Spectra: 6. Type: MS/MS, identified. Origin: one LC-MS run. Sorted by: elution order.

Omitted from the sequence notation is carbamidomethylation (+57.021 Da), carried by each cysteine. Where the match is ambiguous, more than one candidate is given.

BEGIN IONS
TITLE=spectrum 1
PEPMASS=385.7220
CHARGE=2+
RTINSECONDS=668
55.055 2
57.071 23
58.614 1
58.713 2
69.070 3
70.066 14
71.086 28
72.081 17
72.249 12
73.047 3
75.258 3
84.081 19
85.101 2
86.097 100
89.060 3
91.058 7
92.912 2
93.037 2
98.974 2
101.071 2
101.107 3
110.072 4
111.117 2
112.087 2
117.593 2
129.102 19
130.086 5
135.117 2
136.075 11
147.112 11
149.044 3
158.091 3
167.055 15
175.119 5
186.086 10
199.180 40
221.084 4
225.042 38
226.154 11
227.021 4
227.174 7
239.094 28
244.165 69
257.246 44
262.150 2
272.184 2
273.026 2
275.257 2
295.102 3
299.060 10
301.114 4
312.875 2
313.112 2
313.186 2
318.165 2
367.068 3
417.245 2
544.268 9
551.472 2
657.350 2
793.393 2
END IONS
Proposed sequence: LINADPK
Assignment confidence: very likely
Alternatives: none
Matched peaks:
| m/z | ion |
|---|---|
| 86.097 | immonium L/I |
| 244.165 | y2 |
| 199.180 | a2 |
| 129.102 | y1-H2O |
| 84.081 | immonium K-NH3 |
| 70.066 | immonium P |
| 226.154 | y2-H2O |
| 147.112 | y1 |
| 544.268 | y5 |
| 227.174 | b2 |
| 130.086 | y1-NH3 |
| 301.114 | int(NAD) |
| 101.107 | immonium K |
| 657.350 | y6 |

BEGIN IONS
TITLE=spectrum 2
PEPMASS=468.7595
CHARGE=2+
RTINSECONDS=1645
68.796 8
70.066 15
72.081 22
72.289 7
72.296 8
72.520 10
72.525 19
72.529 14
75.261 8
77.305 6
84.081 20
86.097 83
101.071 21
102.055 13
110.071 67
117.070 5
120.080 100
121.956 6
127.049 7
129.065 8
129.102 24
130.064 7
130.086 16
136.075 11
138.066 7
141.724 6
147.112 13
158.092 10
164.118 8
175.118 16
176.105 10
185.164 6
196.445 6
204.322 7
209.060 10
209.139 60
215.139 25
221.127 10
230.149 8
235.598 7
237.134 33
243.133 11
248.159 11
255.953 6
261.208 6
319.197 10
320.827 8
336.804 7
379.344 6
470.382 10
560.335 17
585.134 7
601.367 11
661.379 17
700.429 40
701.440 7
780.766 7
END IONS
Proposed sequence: GAFTGAIATK
Assignment confidence: near certain
Alternatives: none
Matched peaks:
| m/z | ion |
|---|---|
| 120.080 | immonium F |
| 86.097 | immonium L/I |
| 129.102 | y1-H2O |
| 101.071 | a2 |
| 84.081 | immonium K-NH3 |
| 661.379 | y7 |
| 560.335 | y6 |
| 130.086 | y1-NH3 |
| 147.112 | y1 |
| 248.159 | y2 |
| 319.197 | y3 |
| 129.065 | b2 |
| 230.149 | y2-H2O |

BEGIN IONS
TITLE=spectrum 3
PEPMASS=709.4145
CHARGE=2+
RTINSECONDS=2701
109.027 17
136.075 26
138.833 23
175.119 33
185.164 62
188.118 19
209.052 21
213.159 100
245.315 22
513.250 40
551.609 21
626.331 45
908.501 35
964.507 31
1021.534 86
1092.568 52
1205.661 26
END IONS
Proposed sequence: VLLAGGPAIIHSGGR
Assignment confidence: very likely
Alternatives: none
Matched peaks:
| m/z | ion |
|---|---|
| 213.159 | b2 |
| 1021.534 | y11 |
| 185.164 | a2 |
| 1092.568 | y12 |
| 626.331 | y6 |
| 513.250 | y5 |
| 175.119 | y1 |
| 964.507 | y10 |
| 1205.661 | y13 |

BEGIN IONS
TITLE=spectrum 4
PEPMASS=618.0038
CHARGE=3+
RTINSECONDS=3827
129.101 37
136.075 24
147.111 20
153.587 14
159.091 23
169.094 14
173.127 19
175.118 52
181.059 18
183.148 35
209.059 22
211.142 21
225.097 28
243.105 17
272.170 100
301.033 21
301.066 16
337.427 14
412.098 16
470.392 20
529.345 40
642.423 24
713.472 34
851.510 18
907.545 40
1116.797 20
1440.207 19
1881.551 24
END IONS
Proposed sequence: QNLSSSQSLGHALGLALR
Assignment confidence: very likely
Alternatives: none
Matched peaks:
| m/z | ion |
|---|---|
| 175.118 | y1 |
| 907.545 | y9 |
| 529.345 | y5 |
| 713.472 | y7 |
| 225.097 | b2-H2O |
| 642.423 | y6 |
| 243.105 | b2 |

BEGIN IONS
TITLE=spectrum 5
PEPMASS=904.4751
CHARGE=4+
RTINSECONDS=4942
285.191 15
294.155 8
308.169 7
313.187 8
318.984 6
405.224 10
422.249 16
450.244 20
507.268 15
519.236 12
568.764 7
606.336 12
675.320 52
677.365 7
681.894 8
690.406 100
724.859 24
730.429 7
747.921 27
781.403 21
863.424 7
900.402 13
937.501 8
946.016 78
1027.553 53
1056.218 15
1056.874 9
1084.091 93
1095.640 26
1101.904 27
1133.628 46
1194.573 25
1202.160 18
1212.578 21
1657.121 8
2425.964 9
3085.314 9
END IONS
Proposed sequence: AAAVHGVATMMTAHVLYPALDDQRPATLSPAIIGR
Assignment confidence: very likely
Alternatives: none
Matched peaks:
| m/z | ion |
|---|---|
| 690.406 | y13^2+ |
| 1084.091 | y20^2+ |
| 946.016 | y18^2+ |
| 1027.553 | y19^2+ |
| 675.320 | b14^2+ |
| 1133.628 | y21^2+ |
| 747.921 | y14^2+ |
| 1095.640 | y11 |
| 1194.573 | b13-H2O |
| 724.859 | b15^2+ |
| 781.403 | b16^2+ |
| 1212.578 | b13 |
| 450.244 | b5 |
| 1202.160 | y22^2+ |
| 422.249 | a5 |
| 507.268 | b6 |
| 285.191 | a4 |
| 606.336 | b7 |
| 313.187 | b4 |
| 294.155 | int(VHG) |
| 681.894 | y13-NH3^2+ |
| 937.501 | y18-NH3^2+ |
| 308.169 | int(AVH) |
| 677.365 | b8 |

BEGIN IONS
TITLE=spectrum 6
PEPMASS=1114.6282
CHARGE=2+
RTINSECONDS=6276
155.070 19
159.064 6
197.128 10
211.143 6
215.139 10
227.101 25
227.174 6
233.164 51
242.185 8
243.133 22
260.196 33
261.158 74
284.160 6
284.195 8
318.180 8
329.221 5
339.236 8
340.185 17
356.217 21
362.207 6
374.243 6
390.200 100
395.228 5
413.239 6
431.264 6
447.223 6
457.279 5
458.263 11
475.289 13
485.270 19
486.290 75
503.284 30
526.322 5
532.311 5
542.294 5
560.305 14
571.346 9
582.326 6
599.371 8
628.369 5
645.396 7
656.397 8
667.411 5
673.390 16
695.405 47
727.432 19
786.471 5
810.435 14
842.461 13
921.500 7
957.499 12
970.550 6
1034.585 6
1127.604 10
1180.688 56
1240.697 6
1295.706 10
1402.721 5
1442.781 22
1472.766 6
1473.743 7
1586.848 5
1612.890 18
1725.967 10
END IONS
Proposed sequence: FLEILGIFDPLKDAGLPELK
Assignment confidence: near certain
Alternatives: none
Matched peaks:
| m/z | ion |
|---|---|
| 390.200 | b3 |
| 486.290 | y4 |
| 261.158 | b2 |
| 1180.688 | y11 |
| 233.164 | a2 |
| 260.196 | y2 |
| 503.284 | b4 |
| 227.101 | int(PE) |
| 243.133 | int(LE) |
| 1442.781 | y13 |
| 356.217 | int(LEI) |
| 727.432 | y7 |
| 485.270 | b4-H2O |
| 1612.890 | y15 |
| 340.185 | int(LPE) |
| 673.390 | b6 |
| 842.461 | y8 |
| 475.289 | a4 |
| 1127.604 | b10-H2O |
| 1725.967 | y16 |
| 215.139 | int(LE-CO) |
| 1295.706 | y12 |
| 656.397 | y6 |
| 339.236 | int(PLK) |
| 284.195 | int(ILG) |
| 599.371 | y5 |
| 318.180 | int(GIF) |
| 242.185 | y2-H2O |
| 645.396 | a6 |
| 970.550 | y9 |
| 362.207 | a3 |
| 582.326 | int(PLKDAG) |
| 1240.697 | b11-H2O |
| 211.143 | int(PL) |
| 227.174 | int(IL) |
| 431.264 | int(LGIF) |
| 413.239 | int(EILG) |
| 786.471 | b7 |

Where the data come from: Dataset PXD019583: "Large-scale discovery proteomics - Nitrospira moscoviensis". organism=Nitrospira moscoviensis. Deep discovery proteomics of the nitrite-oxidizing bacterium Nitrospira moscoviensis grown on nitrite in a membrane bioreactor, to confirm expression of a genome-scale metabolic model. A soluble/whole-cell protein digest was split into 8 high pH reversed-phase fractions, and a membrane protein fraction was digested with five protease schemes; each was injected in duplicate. Recorded for this sample: run type: fraction series; strain: M-1; genome: NZ_CP011801.1; material: cells; medium: NOB mineral salts medium with nitrite; setting: membrane bioreactor, steady state; extract: soluble protein fraction, high pH reversed-phase fractionated; fraction: high pH fraction 8. The protease here was trypsin. Acquisition instrument: Q Exactive.